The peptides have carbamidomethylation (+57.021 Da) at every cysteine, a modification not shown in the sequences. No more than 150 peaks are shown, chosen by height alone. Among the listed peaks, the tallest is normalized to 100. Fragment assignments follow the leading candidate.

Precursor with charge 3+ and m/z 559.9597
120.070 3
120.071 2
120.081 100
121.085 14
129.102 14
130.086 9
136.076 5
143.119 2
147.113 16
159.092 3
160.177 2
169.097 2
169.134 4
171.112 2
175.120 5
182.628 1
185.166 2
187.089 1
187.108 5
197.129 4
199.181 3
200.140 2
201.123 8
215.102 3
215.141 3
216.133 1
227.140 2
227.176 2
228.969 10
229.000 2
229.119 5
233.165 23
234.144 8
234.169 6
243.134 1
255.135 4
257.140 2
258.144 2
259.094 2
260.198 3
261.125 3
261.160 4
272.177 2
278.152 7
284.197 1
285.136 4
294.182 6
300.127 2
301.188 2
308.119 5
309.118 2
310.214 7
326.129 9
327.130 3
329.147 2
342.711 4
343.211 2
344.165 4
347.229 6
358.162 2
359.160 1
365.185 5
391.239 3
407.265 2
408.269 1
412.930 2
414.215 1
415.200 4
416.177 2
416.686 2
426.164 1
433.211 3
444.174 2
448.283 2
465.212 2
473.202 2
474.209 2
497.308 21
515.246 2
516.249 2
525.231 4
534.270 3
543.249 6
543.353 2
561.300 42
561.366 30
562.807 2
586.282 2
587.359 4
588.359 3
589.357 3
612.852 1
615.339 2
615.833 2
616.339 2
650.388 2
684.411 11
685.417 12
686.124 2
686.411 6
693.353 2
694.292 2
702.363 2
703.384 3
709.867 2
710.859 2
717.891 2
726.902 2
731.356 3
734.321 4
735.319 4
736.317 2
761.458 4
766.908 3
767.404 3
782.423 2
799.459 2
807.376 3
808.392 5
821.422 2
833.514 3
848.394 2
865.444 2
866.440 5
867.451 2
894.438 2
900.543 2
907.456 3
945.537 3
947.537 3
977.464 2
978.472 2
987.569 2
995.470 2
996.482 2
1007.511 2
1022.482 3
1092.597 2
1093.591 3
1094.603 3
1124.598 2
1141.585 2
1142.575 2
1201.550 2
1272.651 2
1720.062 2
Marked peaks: y1+ +K at 147.11 | y2+ +M at 278.15 | y3+ +L at 391.24 | y5+ +PV at 587.36 | y5++ at 294.18 | y6+ +P at 684.41 | y6++ at 342.71 | y8+ +FN at 945.54 | y9+ +F at 1092.60 | y10++ +H at 615.34 | b2+ +FL at 261.16 | b5+ +GMH at 586.28 | y1-H2O+ at 129.10 | y1-NH3+ at 130.09 | y2-NH3+ at 261.13 | a2+ at 233.17 | int. PVL at 310.21 | int. GMH at 326.13 | int. PPVL at 407.27 | int. MHF at 416.18 | imm F at 120.08 | imm F iso1 at 121.09 | a2+ iso1 at 234.17 | int. GMH iso1 at 327.13 | y6++ iso1 at 343.21 | y5+ iso1 at 588.36
What it could be:
  FLGMHFFNPPVLMK [0.99]
Elemental formula: C82H120N18O16S2 | Calculated mass: 1676.8571 Da | Precursor error: +0.1 ppm | Matched intensity: 38% | Neutral mass: 1676.857 Da | Residues the ladder does not order: F1-L2, G3-M4, F7-N8, P10-V11

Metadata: Experimental condition: organism: Metallosphaera javensis; material: whole cells; treatment: none (host monoculture). Protein cleavage by trypsin. Mass spectrometer Orbitrap Exploris 480, fragmentation HCD.